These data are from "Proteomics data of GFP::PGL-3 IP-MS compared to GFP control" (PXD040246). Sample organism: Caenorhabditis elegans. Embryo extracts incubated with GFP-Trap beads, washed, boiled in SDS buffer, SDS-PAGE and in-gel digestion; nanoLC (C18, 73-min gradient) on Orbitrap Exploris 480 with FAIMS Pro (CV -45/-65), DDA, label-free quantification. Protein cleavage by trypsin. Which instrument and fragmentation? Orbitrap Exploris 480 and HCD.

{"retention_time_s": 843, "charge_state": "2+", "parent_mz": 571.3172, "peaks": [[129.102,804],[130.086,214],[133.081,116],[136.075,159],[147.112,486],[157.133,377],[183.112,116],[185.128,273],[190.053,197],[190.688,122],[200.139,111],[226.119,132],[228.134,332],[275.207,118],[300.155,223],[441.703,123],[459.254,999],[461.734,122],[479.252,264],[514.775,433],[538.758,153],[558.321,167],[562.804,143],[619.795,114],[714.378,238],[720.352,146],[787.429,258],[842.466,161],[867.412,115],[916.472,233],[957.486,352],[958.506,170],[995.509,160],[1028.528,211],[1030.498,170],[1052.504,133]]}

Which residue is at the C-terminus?
Lysine (K)

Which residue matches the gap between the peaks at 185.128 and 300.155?
The peaks are 115.027 apart, matching aspartate (D) with residue mass 115.027.

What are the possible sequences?
1) LADKEYFKK	confident, 99%

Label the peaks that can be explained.
147.112 is y1, 275.207 is y2, 714.378 is y5, 842.466 is y6, 957.486 is y7, 479.252 is y7++, 1028.528 is y8, 514.775 is y8++, 185.128 is b2, 300.155 is b3, 720.352 is b6, 867.412 is b7, 995.509 is b8, 129.102 is y1-H2O, 130.086 is y1-NH3, 157.133 is a2, 562.804 is precursor-NH3++, 136.075 is immonium Y

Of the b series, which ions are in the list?
b2, b3, b6, b7 and b8.